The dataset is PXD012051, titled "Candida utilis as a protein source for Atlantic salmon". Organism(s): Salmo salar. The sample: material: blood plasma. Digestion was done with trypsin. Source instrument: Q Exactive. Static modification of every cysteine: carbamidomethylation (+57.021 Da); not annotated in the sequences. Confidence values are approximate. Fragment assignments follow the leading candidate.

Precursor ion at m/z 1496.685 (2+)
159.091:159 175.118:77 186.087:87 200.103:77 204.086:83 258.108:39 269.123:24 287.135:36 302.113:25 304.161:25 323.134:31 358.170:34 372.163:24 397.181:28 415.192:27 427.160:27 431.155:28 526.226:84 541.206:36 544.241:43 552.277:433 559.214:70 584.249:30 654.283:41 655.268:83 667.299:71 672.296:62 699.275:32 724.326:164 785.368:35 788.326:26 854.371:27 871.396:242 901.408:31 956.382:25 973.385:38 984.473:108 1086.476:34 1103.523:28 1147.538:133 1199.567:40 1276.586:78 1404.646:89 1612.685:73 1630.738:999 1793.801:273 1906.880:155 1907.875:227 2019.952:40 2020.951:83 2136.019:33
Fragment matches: 175.118: y1, 304.161: y2, 552.277: y4, 667.299: y5, 724.326: y6, 871.396: y7, 984.473: y8, 1147.538: y9, 1276.586: y10, 1404.646: y11, 1630.738: y13, 1793.801: y14, 1906.880: y15, 2019.952: y16, 186.087: b2, 415.192: b5, 672.296: b7, 1086.476: b10, 1199.567: b11, 287.135: y2-NH3, 854.371: y7-NH3, 397.181: b5-H2O, 526.226: b6-NH3, 654.283: b7-H2O, 655.268: b7-NH3, 956.382: b9-NH3, 200.103: int. QA, 258.108: int. QE, 302.113: int. WD, 358.170: int. QASA, 431.155: int. EWD, 544.241: int. EWDI, 559.214: int. QEWD, 159.091: W immonium, 1907.875: y15 13C, 2020.951: y16 13C
Candidate peptides:
1. GQASAQEWDILYPEQEYIFGDFTER [secure]
PTMs: none | Source protein: Inter-alpha-trypsin inhibitor heavy chain H3 (LOC106565822, A0A1S3LD30) | Residues: 542-566 | Protein's organism: Salmo salar | Precursor neutral mass: 2991.355 Da